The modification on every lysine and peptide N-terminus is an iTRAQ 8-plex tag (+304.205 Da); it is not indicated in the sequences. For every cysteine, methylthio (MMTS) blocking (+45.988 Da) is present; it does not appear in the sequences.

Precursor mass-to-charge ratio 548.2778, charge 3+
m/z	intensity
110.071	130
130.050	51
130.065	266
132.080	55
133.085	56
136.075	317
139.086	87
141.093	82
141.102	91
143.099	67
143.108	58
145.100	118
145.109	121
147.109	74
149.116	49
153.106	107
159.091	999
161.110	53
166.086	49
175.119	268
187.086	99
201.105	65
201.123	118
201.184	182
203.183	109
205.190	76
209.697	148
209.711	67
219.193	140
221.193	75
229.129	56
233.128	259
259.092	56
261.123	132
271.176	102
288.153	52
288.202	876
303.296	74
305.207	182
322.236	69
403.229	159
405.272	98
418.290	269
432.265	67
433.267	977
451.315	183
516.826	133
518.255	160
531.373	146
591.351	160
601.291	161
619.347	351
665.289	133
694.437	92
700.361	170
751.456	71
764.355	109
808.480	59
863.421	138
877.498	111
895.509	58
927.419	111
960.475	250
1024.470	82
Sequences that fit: {"QWPYVM[Oxidation]N[Deamidated]DLR": "99%"}
Modifications: oxidation on M6 and deamidation on N7; Molecular formula: C67[13C]7H111N18[15N]O21S; Calculated mass: 1641.8128 Da; Error: -0.7 ppm; Intensity explained: 58%; Cleavages seen: 9 of 9; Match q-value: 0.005; Order taken from the database: none
Assignments:
- y1, 175.12
- y2, 288.20
- y3, 403.23
- y4, 518.26
- y5, 665.29
- y6, 764.36
- y7, 927.42
- y8, 1024.47
- b1, 433.27
- b2, 619.35
- y2-NH3, 271.18
- y5-CH4SO, 601.29
- y6-CH4SO, 700.36
- y7-CH4SO, 863.42
- y8-CH4SO, 960.48
- a1, 405.27
- a2, 591.35
- int(PY-CO), 233.13
- int(PY), 261.12
- Y immonium, 136.08
- W immonium, 159.09

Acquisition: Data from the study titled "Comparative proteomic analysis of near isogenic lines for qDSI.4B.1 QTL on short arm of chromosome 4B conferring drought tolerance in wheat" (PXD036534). The specimen is from Triticum aestivum. Experimental condition: strain: near-isogenic line pair qDSI.4B.1-8; material: flag leaf; time: 7 days after anthesis; fraction: 8. Proteolysis: trypsin. Instrument of acquisition: Q Exactive HF.